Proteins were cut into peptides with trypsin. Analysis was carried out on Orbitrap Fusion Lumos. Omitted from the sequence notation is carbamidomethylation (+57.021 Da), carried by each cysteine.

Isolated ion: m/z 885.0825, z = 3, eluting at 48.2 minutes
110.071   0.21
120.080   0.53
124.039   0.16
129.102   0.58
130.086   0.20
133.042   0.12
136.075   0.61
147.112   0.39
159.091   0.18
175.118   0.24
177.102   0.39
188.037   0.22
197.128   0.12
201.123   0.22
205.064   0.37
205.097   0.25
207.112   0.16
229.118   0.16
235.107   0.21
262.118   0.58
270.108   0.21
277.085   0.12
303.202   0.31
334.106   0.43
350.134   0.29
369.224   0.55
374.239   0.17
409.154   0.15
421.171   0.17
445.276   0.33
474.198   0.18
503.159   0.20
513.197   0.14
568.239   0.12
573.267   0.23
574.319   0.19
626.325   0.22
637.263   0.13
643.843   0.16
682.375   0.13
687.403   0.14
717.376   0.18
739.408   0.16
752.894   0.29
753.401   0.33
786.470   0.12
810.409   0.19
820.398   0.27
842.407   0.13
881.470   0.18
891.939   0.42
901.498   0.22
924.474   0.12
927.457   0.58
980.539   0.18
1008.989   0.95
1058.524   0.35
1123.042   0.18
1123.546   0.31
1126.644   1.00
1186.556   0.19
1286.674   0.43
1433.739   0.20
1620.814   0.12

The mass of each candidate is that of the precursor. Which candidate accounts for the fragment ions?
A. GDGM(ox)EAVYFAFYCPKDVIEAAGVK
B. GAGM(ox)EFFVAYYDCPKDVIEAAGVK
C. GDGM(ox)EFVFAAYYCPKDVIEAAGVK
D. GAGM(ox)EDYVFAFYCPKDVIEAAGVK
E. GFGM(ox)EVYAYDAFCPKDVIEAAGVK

Answer: E
b and y ions matched: 11 for A, 11 for B, 11 for C, 11 for D and 24 for E.

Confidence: very strong
Fragment annotation: 1126.644 -> y11, 1008.989 -> y18^2, 136.075 -> immonium Y, 129.102 -> y1-H2O, 262.118 -> b3, 927.457 -> y17^2, 120.080 -> immonium F, 334.106 -> internal GM(ox)E, 1286.674 -> y12, 891.939 -> y16^2, 147.112 -> y1, 177.102 -> a2, 205.064 -> internal GM(ox), 1058.524 -> y19^2, 753.401 -> y14^2 13C, 445.276 -> y5, 1123.546 -> y20^2 13C, 303.202 -> y3, 350.134 -> internal AYD, 752.894 -> y14^2, 205.097 -> b2, 573.267 -> b6-CH4SO, 201.123 -> internal EV-CO, 901.498 -> y9, 235.107 -> internal YA, 1433.739 -> y13, 130.086 -> y1-NH3, 574.319 -> y6, 810.409 -> y15^2, 1123.042 -> y20^2, 717.376 -> y13^2, 474.198 -> b5-CH4SO, 421.171 -> internal AYDA, 374.239 -> y4, 207.112 -> internal YA-CO, 643.843 -> y12^2, 229.118 -> internal EV, 409.154 -> b4, 513.197 -> internal YAYD, 687.403 -> y7, 637.263 -> b6, 682.375 -> internal PKDVIE, 133.042 -> immonium C(cam), 277.085 -> internal M(ox)E, 786.470 -> y8